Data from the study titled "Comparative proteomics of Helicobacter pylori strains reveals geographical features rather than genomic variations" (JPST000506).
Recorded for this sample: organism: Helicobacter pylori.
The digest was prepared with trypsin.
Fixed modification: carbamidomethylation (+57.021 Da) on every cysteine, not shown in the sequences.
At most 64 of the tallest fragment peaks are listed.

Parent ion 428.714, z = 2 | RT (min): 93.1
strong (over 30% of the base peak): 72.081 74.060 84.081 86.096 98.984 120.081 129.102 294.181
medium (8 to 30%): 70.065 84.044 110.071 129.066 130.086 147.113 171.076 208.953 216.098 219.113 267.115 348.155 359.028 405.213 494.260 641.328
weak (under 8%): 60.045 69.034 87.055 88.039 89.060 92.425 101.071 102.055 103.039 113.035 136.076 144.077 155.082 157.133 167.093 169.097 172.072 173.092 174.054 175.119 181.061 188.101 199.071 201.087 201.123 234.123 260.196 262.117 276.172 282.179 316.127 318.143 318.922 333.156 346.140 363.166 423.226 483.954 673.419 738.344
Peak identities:
- y1 +K, 147.113
- y2 +F, 294.181
- y3 +E, 423.226
- y4 +A, 494.260
- y5 +F, 641.328
- b2 +TN, 216.098
- b3 +F, 363.166
- y1-H2O, 129.102
- y1-NH3, 130.086
- y2-H2O, 276.172
- y3-H2O, 405.213
- y6-NH3, 738.344
- b2-NH3, 199.071
- b3-NH3, 346.140
- a1, 74.060
- a2, 188.101
- int(NFA), 333.156
- int(FAE), 348.155
- imm. E-H2O, 84.044
- imm. K-NH3, 84.081
- imm. N, 87.055
- imm. E, 102.055
- imm. F, 120.081
Peptide call: TNFAEFK, confident
Molecular formula: C40H57N9O12
Calculated mass: 855.4127 Da
Share of listed intensity explained: 56%
Observed mass: 855.413 Da
Order taken from the database: T1-N2